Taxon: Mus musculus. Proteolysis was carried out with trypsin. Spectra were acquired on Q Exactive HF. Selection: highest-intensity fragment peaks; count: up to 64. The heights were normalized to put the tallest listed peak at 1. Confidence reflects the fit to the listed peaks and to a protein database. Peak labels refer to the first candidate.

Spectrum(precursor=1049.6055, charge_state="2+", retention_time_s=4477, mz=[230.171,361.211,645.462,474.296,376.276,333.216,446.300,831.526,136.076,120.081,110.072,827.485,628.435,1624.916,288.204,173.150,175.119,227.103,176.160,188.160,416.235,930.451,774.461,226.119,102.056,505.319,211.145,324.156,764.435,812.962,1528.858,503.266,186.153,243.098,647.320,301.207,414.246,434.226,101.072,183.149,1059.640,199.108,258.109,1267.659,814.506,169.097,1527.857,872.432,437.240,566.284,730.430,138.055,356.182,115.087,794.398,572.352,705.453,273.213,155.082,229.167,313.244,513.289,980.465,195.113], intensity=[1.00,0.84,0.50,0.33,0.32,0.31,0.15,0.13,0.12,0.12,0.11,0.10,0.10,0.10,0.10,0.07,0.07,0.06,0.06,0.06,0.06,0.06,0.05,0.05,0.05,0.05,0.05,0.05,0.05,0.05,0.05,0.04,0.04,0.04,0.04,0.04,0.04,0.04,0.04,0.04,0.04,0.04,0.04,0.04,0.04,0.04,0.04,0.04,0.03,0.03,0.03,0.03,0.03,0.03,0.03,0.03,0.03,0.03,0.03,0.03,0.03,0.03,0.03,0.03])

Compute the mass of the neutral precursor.
Evaluating 2 × (m/z − 1.00728) gives 2097.196 Da.

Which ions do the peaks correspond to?
376.28 (y1 +K[TMT6plex]), 645.46 (y3 +LR), 831.53 (y5 +AD), 1059.64 (y7 +LD), 1527.86 (y11), 764.44 (y11++), 1624.92 (y12 +P), 812.96 (y12++), 361.21 (b1 +[TMT6plex]-M), 474.30 (b2 +L), 628.44 (y3-NH3), 814.51 (y5-NH3), 333.22 (a1), 446.30 (a2), 183.15 (LP-CO internal), 195.11 (PP internal), 199.11 (PE-CO internal), 211.15 (LP internal), 227.10 (PE internal), 324.16 (PPE internal), 437.24 (LPPE internal), 566.28 (PPEIE internal), 102.06 (imm(E)), 230.17 (intact tag), 1528.86 (y11 13C)

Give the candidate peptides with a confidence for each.
[TMT6plex]-MLPPEIELDADLRK[TMT6plex] (very strong)

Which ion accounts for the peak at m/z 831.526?
m/z 831.526 = y5; the last 5 residues (ADLRK), charge 1+.

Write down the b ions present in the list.
b1 and b2.